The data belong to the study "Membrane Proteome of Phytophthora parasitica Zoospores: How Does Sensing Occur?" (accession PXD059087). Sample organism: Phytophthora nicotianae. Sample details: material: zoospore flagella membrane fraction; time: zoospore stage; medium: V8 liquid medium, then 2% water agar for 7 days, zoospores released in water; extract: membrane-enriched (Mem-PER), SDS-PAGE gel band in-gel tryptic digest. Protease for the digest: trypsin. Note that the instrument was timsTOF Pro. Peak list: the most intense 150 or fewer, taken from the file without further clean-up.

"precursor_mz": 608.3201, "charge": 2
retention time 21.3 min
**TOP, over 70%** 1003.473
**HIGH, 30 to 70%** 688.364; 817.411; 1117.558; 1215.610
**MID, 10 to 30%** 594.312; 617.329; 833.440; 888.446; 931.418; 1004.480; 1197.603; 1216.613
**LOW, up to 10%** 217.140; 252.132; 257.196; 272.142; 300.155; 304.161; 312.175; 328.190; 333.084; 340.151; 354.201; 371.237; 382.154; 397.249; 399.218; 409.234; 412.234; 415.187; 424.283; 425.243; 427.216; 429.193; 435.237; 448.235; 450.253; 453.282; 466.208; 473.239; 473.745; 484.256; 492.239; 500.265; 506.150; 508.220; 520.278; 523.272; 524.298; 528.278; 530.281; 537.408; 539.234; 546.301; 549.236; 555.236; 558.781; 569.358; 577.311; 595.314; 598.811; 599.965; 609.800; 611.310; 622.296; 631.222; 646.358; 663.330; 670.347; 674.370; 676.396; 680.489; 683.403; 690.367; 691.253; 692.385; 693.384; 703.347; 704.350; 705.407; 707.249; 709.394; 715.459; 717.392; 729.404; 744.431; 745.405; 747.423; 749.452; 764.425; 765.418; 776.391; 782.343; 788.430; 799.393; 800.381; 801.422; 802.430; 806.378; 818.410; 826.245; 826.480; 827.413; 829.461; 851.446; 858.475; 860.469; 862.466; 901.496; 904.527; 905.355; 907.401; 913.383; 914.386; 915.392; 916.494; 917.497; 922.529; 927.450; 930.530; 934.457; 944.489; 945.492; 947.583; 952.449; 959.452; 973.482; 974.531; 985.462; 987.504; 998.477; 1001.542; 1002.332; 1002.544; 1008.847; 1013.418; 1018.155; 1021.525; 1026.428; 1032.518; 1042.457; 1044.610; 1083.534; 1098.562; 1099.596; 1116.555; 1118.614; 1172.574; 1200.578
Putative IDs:
- VLDAEAAELER: high, 99%
Chemical formula: C51H86N14O20; Calculated monoisotopic mass: 1214.6143 Da; Error: +9.3 ppm; Bonds covered: 9 of 10; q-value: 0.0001
Annotated peaks: int LDA at 300.155; y2 at 304.161; b3 at 328.190; b4 at 399.218; y4-H2O at 528.278; y4 at 546.301; y10^2+ at 558.781; y5 at 617.329; b7 at 670.347; y6 at 688.364; b8 at 799.393; y7-NH3 at 800.381; y7 at 817.411; y7 iso1 at 818.410; y8 at 888.446; y9-H2O at 985.462; y9 at 1003.473; y9 iso1 at 1004.480; y10-H2O at 1098.562; y10 at 1116.555